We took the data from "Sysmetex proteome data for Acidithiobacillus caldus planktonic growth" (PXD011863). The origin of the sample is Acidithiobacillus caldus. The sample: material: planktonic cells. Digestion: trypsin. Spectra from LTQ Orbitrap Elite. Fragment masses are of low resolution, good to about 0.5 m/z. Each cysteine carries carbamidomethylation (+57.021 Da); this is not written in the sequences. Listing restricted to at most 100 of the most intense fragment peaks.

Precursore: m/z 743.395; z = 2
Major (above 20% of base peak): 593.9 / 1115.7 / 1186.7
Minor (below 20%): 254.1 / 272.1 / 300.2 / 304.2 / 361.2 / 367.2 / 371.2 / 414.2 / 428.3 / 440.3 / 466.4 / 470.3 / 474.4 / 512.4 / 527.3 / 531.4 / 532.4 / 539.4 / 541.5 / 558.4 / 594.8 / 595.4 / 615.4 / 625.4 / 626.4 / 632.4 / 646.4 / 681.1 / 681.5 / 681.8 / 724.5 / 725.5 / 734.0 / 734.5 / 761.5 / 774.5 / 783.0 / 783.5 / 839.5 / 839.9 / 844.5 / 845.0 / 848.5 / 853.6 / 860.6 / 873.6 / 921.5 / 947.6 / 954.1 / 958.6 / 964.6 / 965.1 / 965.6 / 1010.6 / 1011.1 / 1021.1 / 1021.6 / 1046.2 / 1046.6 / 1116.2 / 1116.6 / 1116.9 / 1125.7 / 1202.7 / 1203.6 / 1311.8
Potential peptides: {"IWAPASVDTALWR": "confident, 99%"}
Modified residues: none
Elemental formula: C70H104N18O18
Monoisotopic mass: 1484.7776 Da
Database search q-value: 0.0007
Order not fixed by the main ion series: I1-W2, P4-A5, T9-A10
Labelled peaks:
1115.7 → y10
593.9 → y11++
1186.7 → y11
558.4 → y10++
725.5 → b7
300.2 → b2
371.2 → b3
761.5 → y6
734.5 → precursor-H2O++
626.4 → b6
947.6 → y8
646.4 → y5
860.6 → y7
539.4 → b5
527.3 → y4-H2O
474.4 → y3
361.2 → y2
1125.7 → b11
440.3 → a4
1311.8 → b12